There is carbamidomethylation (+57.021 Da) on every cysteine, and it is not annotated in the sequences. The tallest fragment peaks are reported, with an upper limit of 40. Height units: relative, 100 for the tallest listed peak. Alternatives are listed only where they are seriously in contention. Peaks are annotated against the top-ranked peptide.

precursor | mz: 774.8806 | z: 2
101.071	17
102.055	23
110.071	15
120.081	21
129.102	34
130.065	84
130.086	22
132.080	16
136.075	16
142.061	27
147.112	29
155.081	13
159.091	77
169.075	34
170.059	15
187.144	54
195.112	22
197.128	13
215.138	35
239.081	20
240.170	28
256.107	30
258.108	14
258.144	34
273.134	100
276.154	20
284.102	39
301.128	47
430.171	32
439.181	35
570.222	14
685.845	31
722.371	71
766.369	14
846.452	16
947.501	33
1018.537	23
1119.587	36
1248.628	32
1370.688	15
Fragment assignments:
101.071,imm Q
102.055,imm E
129.102,y1-H2O
130.086,y1-NH3
147.112,y1
159.091,imm W
258.108,int. QE
258.144,y2-H2O
273.134,a2
276.154,y2
284.102,b2-NH3
301.128,b2
430.171,b3
766.369,prec-NH3^2
846.452,y7
947.501,y8
1018.537,y9
1119.587,y10
1248.628,y11
Interpretation: NWETATSLQELEK
How sure: 0.99
Calculated monoisotopic mass: 1547.7468 Da; Bonds covered: 7 of 12; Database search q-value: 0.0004; From protein: DNA ligase 3 (Bm4868, A0A0H5S2N5); Location: 749-761; Protein's organism: Brugia malayi; Order not shown by the fragments: N1-W2, S7-L11

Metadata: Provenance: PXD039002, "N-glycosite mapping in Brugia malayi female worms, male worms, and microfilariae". The biological material was derived from Brugia malayi. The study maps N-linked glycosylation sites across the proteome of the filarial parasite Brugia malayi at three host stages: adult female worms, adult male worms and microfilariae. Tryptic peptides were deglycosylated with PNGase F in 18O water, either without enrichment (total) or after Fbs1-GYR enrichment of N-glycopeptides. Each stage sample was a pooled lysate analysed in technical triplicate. The sample: material: microfilariae; time: microfilariae; treatment: PNGase F deglycosylation in 18O water; extract: total tryptic peptides (no enrichment). Proteolysis: trypsin. Instrument: Q Exactive; fragmentation: HCD.